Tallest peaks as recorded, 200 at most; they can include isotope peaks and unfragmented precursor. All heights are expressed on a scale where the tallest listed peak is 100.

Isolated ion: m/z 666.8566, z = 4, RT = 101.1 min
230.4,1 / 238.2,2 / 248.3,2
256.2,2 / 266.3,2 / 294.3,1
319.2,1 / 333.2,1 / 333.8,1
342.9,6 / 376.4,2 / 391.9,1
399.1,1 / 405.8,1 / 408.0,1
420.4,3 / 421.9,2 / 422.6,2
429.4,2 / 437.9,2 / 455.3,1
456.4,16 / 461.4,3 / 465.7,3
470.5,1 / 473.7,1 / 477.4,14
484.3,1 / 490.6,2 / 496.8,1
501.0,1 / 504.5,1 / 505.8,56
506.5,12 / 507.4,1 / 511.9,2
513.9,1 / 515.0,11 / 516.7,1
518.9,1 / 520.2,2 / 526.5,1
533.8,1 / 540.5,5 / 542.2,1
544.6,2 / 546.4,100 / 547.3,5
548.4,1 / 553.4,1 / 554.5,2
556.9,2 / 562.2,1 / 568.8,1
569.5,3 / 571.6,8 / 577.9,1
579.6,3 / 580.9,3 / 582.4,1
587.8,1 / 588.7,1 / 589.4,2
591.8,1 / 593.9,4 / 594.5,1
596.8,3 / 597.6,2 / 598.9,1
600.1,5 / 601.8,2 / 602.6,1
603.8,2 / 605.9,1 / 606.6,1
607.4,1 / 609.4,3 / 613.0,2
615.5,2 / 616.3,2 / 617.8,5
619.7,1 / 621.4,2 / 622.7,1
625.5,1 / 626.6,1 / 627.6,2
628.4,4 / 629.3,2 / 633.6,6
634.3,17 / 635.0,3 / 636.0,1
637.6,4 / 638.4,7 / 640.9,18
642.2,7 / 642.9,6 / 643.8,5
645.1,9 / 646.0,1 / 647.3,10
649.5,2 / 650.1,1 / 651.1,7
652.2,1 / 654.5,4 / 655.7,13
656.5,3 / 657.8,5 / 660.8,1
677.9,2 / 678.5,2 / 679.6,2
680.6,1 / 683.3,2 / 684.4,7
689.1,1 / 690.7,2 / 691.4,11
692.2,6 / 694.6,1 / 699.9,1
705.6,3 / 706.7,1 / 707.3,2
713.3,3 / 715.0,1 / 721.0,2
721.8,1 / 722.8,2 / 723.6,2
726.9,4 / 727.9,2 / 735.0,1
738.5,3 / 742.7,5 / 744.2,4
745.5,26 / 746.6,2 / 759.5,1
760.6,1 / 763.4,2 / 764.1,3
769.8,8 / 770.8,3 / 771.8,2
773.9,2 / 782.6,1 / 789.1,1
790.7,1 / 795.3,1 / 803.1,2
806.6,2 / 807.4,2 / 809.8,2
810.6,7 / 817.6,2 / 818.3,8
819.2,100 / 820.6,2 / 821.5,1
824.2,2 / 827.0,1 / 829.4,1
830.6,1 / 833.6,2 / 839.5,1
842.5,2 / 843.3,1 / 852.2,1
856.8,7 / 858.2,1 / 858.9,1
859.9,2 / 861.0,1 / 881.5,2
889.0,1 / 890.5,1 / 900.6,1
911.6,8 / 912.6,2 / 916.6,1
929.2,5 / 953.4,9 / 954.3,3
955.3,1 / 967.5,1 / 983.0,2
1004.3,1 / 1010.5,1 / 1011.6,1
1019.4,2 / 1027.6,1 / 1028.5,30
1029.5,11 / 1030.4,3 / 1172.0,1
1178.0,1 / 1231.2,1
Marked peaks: y1 +K[TMT6plex] (376.4), y2 +E (505.8), y6^2 (477.4), y8^2 +AK[TMT6plex] (691.4), y11^2 +PSA (819.2), y11^3 (546.4), y14^3 +PSV (640.9), b5 (745.5), b8 +PSV (1028.5), b8^2 (515.0), b5 M+1 (746.6), b8 M+1 (1029.5)
Rank 1: [TMT6plex]-SLDAEPSVPSAAK[TMT6plex]PSS[Phospho]PEK[TMT6plex]
Confidence in the match: favoured
Close rivals: [TMT6plex]-SLDAEPSVPSAAK[TMT6plex]PS[Phospho]SPEK[TMT6plex] [outside chance]
Protein match: Pogo transposable element with ZNF domain (Pogz, Q8BZH4)
Measured neutral mass: 2663.397 Da

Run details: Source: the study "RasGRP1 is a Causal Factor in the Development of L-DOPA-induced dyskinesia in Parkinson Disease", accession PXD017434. The sample was prepared from Mus musculus. Proteolysis: trypsin. MS instrument: Orbitrap Fusion | fragmentation: CID. Low-resolution MS/MS; allow 0.5 m/z on fragment masses.